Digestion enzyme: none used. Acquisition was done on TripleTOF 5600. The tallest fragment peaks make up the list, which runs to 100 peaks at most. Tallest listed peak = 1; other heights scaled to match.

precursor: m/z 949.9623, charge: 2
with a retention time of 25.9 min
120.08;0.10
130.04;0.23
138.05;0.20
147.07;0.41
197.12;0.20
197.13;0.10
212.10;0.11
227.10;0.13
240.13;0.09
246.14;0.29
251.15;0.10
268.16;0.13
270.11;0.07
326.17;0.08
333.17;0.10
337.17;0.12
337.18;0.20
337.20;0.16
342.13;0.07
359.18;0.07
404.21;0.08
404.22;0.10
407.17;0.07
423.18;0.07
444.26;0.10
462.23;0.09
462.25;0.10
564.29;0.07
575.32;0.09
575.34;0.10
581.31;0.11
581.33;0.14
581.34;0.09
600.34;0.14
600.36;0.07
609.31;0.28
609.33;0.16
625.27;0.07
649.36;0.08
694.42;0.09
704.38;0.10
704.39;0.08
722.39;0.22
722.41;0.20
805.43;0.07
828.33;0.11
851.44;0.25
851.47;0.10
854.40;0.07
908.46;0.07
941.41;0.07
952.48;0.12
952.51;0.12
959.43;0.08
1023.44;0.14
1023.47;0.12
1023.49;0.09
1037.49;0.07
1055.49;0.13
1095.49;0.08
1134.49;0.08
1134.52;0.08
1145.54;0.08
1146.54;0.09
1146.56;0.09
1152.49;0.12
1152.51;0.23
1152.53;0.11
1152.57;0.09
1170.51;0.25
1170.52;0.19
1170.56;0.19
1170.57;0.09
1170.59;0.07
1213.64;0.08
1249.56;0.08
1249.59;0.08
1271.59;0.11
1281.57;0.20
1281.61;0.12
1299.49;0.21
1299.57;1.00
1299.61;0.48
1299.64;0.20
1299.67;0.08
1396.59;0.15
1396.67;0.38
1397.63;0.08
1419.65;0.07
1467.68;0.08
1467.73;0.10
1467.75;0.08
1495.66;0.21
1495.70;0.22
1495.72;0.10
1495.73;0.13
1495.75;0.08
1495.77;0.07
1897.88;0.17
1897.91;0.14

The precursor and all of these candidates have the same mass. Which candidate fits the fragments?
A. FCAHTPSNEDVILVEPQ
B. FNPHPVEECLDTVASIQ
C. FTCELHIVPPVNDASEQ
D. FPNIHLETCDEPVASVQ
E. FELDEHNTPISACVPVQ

D, i.e. FPNIHLETCDEPVASVQ.

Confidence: 0.99
Peaks accounted for: y1 (147.07), y2 (246.14), y3 (333.17), y4 (404.21), y6 (600.34), b3 (359.18), b5 (609.31), b6 (722.39), b7 (851.44), b8 (952.48), b9 (1055.49), b10 (1170.52), b11 (1299.57), b12 (1396.59), b13 (1495.70), y1-NH3 (130.04), b6-H2O (704.39), b9-H2O (1037.49), b10-H2O (1152.51), b11-H2O (1281.57), a5 (581.31), a13 (1467.68), precursor-NH3++ (941.41), int. PVA (268.16), int. EPV (326.17), int. DEP (342.13), int. PNIHL (575.34), int. PNIHLE (704.38), imm(F) (120.08)